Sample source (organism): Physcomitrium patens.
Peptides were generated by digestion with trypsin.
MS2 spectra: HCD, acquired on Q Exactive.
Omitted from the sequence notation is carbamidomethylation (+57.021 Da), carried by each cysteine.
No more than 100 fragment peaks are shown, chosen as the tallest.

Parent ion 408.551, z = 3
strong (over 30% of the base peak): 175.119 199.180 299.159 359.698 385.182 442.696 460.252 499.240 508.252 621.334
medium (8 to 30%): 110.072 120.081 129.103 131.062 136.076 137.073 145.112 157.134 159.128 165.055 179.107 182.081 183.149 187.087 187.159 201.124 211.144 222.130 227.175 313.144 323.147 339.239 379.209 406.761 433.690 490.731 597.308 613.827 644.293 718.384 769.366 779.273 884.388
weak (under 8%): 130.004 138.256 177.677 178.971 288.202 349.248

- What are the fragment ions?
  immonium H at 110.07 | y1 at 175.12 | a2 at 199.18 | b2 at 227.18 | y5^2 at 299.16 | y7^2 at 385.18 | y8-18^2 at 433.69 | y8^2 at 442.70 | y4 at 460.25 | y9-17^2 at 490.73 | y9^2 at 499.24 | y5 at 597.31 | y7 at 769.37 | y8 at 884.39

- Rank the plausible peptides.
  1. ILLDGDHGIDR	confident, 99%

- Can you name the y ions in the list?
  y1, y4, y5, y7, y8 and y9.

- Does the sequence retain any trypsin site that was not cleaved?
  No missed sites.

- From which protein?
  Fructose-bisphosphate aldolase (LOC112274252, A0A2K1IRE6), residues 223 to 233.